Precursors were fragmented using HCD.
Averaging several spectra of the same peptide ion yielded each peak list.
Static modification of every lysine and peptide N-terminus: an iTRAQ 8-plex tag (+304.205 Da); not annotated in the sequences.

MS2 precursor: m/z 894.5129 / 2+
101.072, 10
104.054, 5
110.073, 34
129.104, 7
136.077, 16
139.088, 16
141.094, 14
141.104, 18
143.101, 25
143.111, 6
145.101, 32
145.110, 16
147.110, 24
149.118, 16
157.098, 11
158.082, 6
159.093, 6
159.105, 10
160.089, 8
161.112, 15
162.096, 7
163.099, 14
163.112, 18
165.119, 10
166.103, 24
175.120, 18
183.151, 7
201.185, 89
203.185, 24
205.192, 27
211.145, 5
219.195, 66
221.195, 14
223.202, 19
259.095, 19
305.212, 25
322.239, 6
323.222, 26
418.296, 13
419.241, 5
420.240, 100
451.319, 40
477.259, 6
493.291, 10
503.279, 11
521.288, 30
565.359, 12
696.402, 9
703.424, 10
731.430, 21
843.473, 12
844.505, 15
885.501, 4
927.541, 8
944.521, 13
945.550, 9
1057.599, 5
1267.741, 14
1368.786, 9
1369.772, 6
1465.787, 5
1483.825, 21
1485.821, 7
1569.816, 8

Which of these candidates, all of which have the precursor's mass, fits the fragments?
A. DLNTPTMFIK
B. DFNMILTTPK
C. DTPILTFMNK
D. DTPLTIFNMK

C; DTPILTFMNK.

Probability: 99%
Fragment matches: Imm-M at 104.054, intact tag at 305.212, b1 at 420.240, y1 at 451.319, a2 at 493.291, b2-H2O at 503.279, b2 at 521.288, y2 at 565.359, y3 at 696.402, a4 at 703.424, b4 at 731.430, y4 at 843.473, b5 at 844.505, precursor-H2O²⁺ at 885.501, b6-H2O at 927.541, y5 at 944.521, b6 at 945.550, y6 at 1057.599, y8 at 1267.741, y9 at 1368.786, y9 isotope at 1369.772